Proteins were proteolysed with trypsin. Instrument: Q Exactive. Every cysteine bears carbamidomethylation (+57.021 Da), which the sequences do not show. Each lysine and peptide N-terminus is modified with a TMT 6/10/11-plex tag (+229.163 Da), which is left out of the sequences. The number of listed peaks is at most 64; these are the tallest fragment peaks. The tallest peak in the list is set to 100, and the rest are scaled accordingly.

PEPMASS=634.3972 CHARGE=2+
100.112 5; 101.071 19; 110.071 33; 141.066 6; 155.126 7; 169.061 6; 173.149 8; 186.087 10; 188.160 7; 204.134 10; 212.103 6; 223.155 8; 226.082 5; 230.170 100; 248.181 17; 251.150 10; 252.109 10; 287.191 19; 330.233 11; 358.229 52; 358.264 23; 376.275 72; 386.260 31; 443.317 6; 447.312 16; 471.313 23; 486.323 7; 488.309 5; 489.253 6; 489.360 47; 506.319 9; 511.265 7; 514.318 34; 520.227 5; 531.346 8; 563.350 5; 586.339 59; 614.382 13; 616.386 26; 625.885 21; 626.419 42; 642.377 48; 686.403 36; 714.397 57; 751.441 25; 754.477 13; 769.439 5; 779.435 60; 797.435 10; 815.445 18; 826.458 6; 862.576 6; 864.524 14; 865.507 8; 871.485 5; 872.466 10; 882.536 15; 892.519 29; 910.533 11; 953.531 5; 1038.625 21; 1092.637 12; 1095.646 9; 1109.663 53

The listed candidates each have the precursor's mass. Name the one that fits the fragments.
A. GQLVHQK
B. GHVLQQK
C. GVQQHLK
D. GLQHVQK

C, that is, GVQQHLK. Matching b and y ions: 3 for A, 3 for B, 11 for C and 3 for D.

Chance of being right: 99%
Annotation: {"Q immonium": 101.071, "H immonium": 110.071, "whole tag": 230.170, "b1": 287.191, "a2": 358.264, "y1": 376.275, "b2": 386.260, "a3": 486.323, "y2": 489.360, "b3": 514.318, "a4": 614.382, "parent-NH3(2+)": 625.885, "y3": 626.419, "b4": 642.377, "a5": 751.441, "y4": 754.477, "b5": 779.435, "a6": 864.524, "y5-NH3": 865.507, "y5": 882.536, "b6": 892.519}